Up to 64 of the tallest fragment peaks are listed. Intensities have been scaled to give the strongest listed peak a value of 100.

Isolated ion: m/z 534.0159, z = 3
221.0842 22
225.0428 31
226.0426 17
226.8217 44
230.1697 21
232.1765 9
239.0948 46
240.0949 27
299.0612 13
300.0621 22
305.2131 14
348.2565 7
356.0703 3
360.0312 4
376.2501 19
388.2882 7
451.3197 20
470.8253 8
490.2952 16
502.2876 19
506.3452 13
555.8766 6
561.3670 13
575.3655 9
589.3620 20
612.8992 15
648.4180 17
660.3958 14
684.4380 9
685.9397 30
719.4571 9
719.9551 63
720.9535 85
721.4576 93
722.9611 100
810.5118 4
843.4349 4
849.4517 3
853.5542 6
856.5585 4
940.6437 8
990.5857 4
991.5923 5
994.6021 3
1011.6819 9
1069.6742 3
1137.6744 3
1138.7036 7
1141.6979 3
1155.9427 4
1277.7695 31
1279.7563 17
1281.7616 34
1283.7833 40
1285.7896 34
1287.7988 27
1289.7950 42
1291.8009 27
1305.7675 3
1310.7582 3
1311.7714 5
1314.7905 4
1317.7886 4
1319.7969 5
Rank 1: [+304.2071]-ANVAGK[+304.2071]K[+304.2071]
How sure: probable
Modifications: a TMTpro tag on the N-terminus, a TMTpro tag on K6 and a TMTpro tag on K7
Formula: C53[13C]21H129N13[15N]6O18
Calculated monoisotopic mass: 1599.0290 Da
Precursor mass error: -1.9 ppm
Intensity explained: 16%
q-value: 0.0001
Measured neutral mass: 1599.026 Da
Order not fixed by the main ion series: G5-K6
Matched peaks: 305.2131 tag ion, 348.2565 a1, 376.2501 b1, 451.3197 y1, 470.8253 y3 2+, 490.2952 b2, 506.3452 y4 2+, 555.8766 y5 2+, 561.3670 a3, 575.3655 b6 2+, 589.3620 b3, 612.8992 y6 2+, 660.3958 b4, 940.6437 y3, 1011.6819 y4

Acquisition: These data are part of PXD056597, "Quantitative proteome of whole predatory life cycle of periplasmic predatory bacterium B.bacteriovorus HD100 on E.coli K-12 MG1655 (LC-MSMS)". Derived from Bdellovibrio bacteriovorus HD100. Experimental condition: strain: HD100 and K-12 MG1655; material: cell pellet; genotype: wild type; medium: Ca/HEPES buffer. Digestion protease: trypsin. Acquired on Orbitrap Fusion Lumos.